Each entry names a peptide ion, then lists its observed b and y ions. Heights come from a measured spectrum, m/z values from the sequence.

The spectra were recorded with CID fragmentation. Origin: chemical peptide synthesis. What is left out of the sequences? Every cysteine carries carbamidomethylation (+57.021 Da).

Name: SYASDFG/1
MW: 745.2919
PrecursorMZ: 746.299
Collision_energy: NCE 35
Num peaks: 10
223.108 5 y_2
251.103 4 b_2
322.140 6 b_3
338.135 1 y_3
409.172 6 b_4
425.167 8 y_4
496.204 16 y_5
524.199 43 b_5
659.267 2 y_6
671.267 100 b_6

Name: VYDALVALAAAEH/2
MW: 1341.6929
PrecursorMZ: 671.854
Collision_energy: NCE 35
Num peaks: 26
263.139 4 b_2
285.119 7 y_2
341.680 3 y_7++
356.156 40 y_3
378.166 8 b_3
427.194 100 y_4
447.756 2 y_9++
449.203 9 b_4
483.274 1 y_10++
498.231 87 y_5
540.788 18 y_11++
562.287 43 b_5
611.315 62 y_6
622.320 4 y_12++
661.356 31 b_6
682.352 84 y_7
732.393 40 b_7
781.420 76 y_8
845.477 63 b_8
894.504 24 y_9
916.514 100 b_9
965.541 7 y_10
987.551 60 b_10
1058.588 10 b_11
1080.568 26 y_11
1187.631 4 b_12

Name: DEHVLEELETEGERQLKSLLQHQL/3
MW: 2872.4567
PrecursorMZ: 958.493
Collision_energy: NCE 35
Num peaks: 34
382.136 16 b_3
397.219 5 y_3
481.204 15 b_4
525.278 2 y_4
594.288 7 b_5
638.362 2 y_5
682.412 4 y_11++
723.331 6 b_6
751.446 2 y_6
775.444 9 y_13++
833.881 12 b_14++
838.478 8 y_7
839.965 6 y_14++
852.373 7 b_7
890.489 13 y_15++
897.911 5 b_15++
965.457 2 b_8
966.573 3 y_8
1011.553 16 y_17++
1018.500 3 b_17++
1062.016 2 b_18++
1076.074 22 y_18++
1079.657 2 y_9
1094.500 4 b_9
1118.558 4 b_19++
1140.595 38 y_19++
1175.100 3 b_20++
1197.137 100 y_20++
1239.130 7 b_21++
1246.671 41 y_21++
1307.659 17 b_22++
1315.201 2 y_22++
1324.590 1 b_11
1510.654 1 b_13

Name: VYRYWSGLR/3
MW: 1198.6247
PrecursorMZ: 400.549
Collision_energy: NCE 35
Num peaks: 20
173.116 2 y_3++
175.119 3 y_1
216.632 7 y_4++
263.139 6 b_2
288.203 5 y_2
291.655 2 b_4++
309.672 2 y_5++
345.224 36 y_3
384.695 36 b_5++
391.203 18 y_6++
419.240 5 b_3
428.211 15 b_6++
432.257 68 y_4
456.722 1 b_7++
469.254 54 y_7++
513.264 2 b_8++
550.785 100 y_8++
582.303 4 b_4
618.336 4 y_5
768.383 4 b_5

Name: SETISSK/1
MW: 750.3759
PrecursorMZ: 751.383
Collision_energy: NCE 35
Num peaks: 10
217.082 4 b_2
234.145 7 y_2
318.130 20 b_3
321.177 67 y_3
431.214 8 b_4
434.261 24 y_4
518.246 11 b_5
535.309 100 y_5
605.278 5 b_6
664.351 3 y_6

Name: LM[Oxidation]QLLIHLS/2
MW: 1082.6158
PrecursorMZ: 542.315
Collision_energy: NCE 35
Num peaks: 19
219.134 10 y_2
235.142 1 y_4++
261.127 28 b_2
356.193 64 y_3
389.185 20 b_3
412.255 5 y_7++
433.252 57 b_7++
469.277 46 y_4
485.773 75 y_8++
489.794 100 b_8++
502.269 37 b_4
582.361 53 y_5
615.353 29 b_5
695.445 28 y_6
728.438 42 b_6
823.504 78 y_7
865.496 27 b_7
970.539 3 y_8
978.581 3 b_8

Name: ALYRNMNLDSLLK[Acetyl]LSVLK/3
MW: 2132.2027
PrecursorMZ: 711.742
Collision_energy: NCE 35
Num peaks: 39
260.197 8 y_2
359.265 27 y_3
365.247 2 y_6++
421.789 7 y_7++
432.213 4 b_7++
446.297 55 y_4
478.331 5 y_8++
488.755 3 b_8++
504.293 2 b_4
521.847 4 y_9++
546.269 10 b_9++
559.381 31 y_5
579.361 5 y_10++
589.785 12 b_10++
618.336 3 b_5
635.903 4 y_11++
646.327 22 b_11++
692.924 40 y_12++
702.869 40 b_12++
729.487 36 y_6
749.376 3 b_6
787.922 61 b_13++
815.466 2 y_14++
842.571 40 y_7
844.464 92 b_14++
863.419 9 b_7
887.980 65 b_15++
893.516 3 y_15++
937.514 15 b_16++
955.655 5 y_8
975.048 6 y_16++
976.503 7 b_8
994.056 100 b_17++
1042.687 6 y_9
1091.530 4 b_9
1157.714 5 y_10
1178.562 4 b_10
1291.646 5 b_11
1404.730 1 b_12

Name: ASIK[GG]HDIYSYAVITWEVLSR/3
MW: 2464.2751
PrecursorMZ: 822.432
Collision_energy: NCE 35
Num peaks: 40
262.151 9 y_2
302.177 1 y_5++
326.182 3 b_5++
375.235 12 y_3
440.238 2 b_7++
445.740 2 y_7++
474.303 10 y_4
502.282 2 y_8++
514.298 2 b_4
521.769 5 b_8++
551.816 3 y_9++
565.285 1 b_9++
587.335 4 y_10++
603.346 14 y_5
646.817 4 b_10++
668.867 6 y_11++
682.336 18 b_11++
712.383 5 y_12++
731.870 47 b_12++
766.384 9 b_6
788.412 51 b_13++
789.425 32 y_6
793.914 22 y_13++
838.936 14 b_14++
879.468 4 b_7
890.473 23 y_7
907.970 3 y_15++
931.975 13 b_15++
976.499 2 y_16++
996.497 22 b_16++
1003.557 24 y_8
1042.532 4 b_8
1046.031 13 b_17++
1097.568 3 y_17++
1102.625 100 y_9
1129.564 2 b_9
1146.089 20 b_19++
1154.110 2 y_18++
1173.663 4 y_10
1336.726 2 y_11